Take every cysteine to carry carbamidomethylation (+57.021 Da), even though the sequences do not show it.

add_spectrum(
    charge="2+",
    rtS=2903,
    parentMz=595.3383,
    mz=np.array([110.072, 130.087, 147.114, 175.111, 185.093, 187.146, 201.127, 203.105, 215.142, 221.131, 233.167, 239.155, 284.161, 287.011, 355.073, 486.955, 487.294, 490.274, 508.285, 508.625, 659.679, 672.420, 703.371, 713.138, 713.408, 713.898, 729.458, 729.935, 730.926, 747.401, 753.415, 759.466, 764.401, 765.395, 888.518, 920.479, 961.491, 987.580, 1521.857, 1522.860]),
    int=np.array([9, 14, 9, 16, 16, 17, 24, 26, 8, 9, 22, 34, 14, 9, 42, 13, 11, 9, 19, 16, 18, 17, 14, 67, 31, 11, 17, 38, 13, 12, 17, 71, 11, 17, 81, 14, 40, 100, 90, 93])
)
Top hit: TTVESGLEILK (confidence 99%)
Chemical formula: C52H92N12O19
Monoisotopic mass: 1188.6602 Da
Error: +1.6 ppm
Matched intensity: 31%
Bonds covered: 4 of 10
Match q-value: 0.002
Source protein: Arginase (Arg, O76895)
Precursor neutral mass: 1188.662 Da
Order not fixed by the main ion series: S5-L10
Explained peaks: 987.580 (y9) | 888.518 (y8) | 759.466 (y7) | 203.105 (b2) | 185.093 (b2-H2O) | 175.111 (a2) | 284.161 (b3-H2O) | 130.087 (y1-NH3) | 147.114 (y1)

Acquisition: This sample is of Drosophila melanogaster origin. Digestion enzyme: trypsin. Acquisition instrument: Orbitrap Fusion Lumos.